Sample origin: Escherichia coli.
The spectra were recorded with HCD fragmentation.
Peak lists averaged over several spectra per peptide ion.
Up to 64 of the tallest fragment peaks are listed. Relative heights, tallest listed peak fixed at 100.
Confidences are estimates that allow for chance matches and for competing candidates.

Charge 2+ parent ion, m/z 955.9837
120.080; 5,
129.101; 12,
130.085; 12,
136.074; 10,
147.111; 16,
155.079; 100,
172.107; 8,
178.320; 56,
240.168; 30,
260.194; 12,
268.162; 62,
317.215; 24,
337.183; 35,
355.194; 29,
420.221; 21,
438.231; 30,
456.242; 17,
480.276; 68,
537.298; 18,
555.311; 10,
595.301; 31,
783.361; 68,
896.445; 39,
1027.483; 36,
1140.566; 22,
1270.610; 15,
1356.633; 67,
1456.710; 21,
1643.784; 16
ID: PGISTVSELMLGMDYGLK
How sure: confident
Modifications: none | Monoisotopic mass: 1909.9529 Da | Share of listed intensity explained: 86% | Order not fixed by the main ion series: P1-G2, S7-E8, G12-M13
Assigned peaks:
120.080; 5 n/a,
129.101; 12 y1-H2O,
130.085; 12 y1-NH3,
136.074; 10 immonium Y,
147.111; 16 y1,
155.079; 100 b2,
172.107; 8 n/a,
178.320; 56 n/a,
240.168; 30 a3,
260.194; 12 y2,
268.162; 62 b3,
317.215; 24 y3,
337.183; 35 b4-H2O,
355.194; 29 b4,
420.221; 21 n/a,
438.231; 30 b5-H2O,
456.242; 17 b5,
480.276; 68 y4,
537.298; 18 b6-H2O,
555.311; 10 b6,
595.301; 31 y5,
783.361; 68 y7,
896.445; 39 y8,
1027.483; 36 y9,
1140.566; 22 y10,
1270.610; 15 n/a,
1356.633; 67 y12,
1456.710; 21 n/a,
1643.784; 16 y15